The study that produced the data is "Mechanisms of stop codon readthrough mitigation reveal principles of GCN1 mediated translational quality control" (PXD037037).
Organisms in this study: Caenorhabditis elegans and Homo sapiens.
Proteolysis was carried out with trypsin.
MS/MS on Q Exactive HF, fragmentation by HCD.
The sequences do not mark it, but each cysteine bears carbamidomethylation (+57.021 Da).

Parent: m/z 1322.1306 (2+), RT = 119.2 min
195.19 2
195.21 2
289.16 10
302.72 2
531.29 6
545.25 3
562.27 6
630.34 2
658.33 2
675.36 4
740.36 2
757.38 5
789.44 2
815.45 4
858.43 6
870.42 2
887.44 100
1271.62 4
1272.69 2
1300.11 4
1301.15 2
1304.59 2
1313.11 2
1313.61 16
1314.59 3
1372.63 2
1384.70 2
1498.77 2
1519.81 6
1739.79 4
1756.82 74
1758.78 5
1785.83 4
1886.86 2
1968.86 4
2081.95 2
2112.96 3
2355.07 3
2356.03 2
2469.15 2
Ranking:
* YQNRIPDPCN[+0.9840]IGLNETPEIENR | 70%
Fragment annotation: y2 (289.16), y4 (531.29), b4-17 (545.25), b4 (562.27), b5-17 (658.33), b5 (675.36), y6-17 (740.36), y6 (757.38), y7 (858.43), b7-17 (870.42), b7 (887.44), y11 (1271.62), p-18(2+) (1313.11), p-17(2+) (1313.61), b11 (1372.63), y12 (1384.70), y15-17 (1739.79), y15 (1756.82), b15 (1785.83), b16 (1886.86), y17 (1968.86), y18 (2081.95), b18 (2112.96), b20 (2355.07), b21 (2469.15)